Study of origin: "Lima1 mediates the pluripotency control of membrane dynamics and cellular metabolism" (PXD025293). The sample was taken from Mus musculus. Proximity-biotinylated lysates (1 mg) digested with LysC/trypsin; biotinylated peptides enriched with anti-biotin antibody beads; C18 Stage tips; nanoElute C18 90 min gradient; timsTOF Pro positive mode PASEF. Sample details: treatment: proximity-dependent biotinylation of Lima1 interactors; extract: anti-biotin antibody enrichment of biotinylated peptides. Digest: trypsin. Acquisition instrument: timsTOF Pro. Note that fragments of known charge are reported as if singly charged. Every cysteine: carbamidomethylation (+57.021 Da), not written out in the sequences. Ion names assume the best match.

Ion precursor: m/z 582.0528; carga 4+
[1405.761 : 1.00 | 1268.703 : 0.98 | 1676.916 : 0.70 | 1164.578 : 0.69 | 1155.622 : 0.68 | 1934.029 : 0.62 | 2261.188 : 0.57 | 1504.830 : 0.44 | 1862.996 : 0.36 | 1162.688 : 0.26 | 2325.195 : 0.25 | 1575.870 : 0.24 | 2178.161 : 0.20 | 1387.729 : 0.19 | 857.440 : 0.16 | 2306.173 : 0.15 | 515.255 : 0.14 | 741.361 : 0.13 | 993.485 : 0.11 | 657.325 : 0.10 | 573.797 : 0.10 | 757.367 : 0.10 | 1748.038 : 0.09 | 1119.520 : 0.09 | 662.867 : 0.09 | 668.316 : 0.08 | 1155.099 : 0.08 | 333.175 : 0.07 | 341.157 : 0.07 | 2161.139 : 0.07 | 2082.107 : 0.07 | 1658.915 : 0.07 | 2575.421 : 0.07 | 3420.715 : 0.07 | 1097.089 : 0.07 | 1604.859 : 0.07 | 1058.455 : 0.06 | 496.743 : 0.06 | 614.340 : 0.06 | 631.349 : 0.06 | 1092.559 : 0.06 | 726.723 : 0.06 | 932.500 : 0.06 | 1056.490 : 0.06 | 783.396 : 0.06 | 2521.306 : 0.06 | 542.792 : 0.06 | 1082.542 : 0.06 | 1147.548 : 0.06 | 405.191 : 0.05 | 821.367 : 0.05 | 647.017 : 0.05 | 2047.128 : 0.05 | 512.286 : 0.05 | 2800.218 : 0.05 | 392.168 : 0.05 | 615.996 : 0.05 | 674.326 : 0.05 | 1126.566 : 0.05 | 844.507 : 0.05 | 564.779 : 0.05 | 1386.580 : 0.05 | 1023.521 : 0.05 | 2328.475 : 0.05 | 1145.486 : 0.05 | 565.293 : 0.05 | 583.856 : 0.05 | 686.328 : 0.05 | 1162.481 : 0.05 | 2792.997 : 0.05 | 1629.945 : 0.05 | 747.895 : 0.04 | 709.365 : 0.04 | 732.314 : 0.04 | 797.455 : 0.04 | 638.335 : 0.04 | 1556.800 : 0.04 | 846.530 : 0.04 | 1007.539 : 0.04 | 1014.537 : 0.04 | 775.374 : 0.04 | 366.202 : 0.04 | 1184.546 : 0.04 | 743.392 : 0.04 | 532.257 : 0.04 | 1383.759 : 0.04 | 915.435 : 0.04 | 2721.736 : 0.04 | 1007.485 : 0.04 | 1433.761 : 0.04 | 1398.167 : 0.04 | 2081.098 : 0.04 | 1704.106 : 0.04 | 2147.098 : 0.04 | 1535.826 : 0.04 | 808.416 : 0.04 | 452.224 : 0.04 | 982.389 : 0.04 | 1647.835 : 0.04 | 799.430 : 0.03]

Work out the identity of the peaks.
515.255: y4+, 542.792: y9++, 1155.622: y10+, 1268.703: y11+, 1405.761: y12+, 1504.830: y13+, 1575.870: y14+, 1676.916: y15+, 1862.996: y16+, 1934.029: y17+, 2081.098: y18+, 2178.161: y19+, 726.723: y19+++, 821.367: b7+, 741.361: y6-NH3+, 1658.915: y15-H2O+, 2161.139: y19-NH3+, 686.328: b6-CH4SO+, 732.314: b6-H2O+, 757.367: b7-CH4SO+, 2325.195: parent+, 405.191: int. FAW, 674.326: int. PFAWTA, 2082.107: y18+ isotope

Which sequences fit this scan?
M[+15.9949]PFAWTAVHLANIVSRPQDR, almost certain, 99%

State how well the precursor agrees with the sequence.
We calculate m/z 582.0535, so the error is -1.2 ppm.

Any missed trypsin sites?
Zero missed sites.

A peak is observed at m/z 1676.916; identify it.
m/z 1676.916 is identified as y15+, representing the last 15 residues (TAVHLANIVSRPQDR), charge 1+.

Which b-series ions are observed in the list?
b7.